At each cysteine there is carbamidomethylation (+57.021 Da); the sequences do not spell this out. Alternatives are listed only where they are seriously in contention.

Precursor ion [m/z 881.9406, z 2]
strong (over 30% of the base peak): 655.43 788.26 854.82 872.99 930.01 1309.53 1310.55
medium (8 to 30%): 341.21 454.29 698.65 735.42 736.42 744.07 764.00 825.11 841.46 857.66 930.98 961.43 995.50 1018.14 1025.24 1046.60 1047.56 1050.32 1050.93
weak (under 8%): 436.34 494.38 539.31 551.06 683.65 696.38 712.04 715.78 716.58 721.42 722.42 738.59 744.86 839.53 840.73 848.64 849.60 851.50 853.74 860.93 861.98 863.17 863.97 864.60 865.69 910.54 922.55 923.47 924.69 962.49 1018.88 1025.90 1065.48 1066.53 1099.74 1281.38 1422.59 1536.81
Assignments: y10 1065.48, y12 1309.53, y12++ 655.43, y13 1422.59, y13++ 712.04, b3 341.21, b4 454.29, b6 698.65, y10-H2O 1047.56, b4-H2O 436.34, a10 1046.60, p-H2O++ 872.99, y10 13C 1066.53, y12 13C 1310.55
Best candidate: QVLIPM[Oxidation]GMTSENVAEK - 50%; or QVLIPMGM[Oxidation]TSENVAEK - 40%
Observed mass: 1761.867 Da

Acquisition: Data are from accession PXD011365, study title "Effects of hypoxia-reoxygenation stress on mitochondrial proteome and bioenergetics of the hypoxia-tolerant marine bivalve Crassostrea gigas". The sample was obtained from Magallana gigas. Recorded for this sample: material: gill mitochondria; extract: phosphoprotein-enriched mitochondrial proteins. Protein digestion was performed with trypsin. Fragmentation: CID. Fragment tolerance: 0.5 m/z.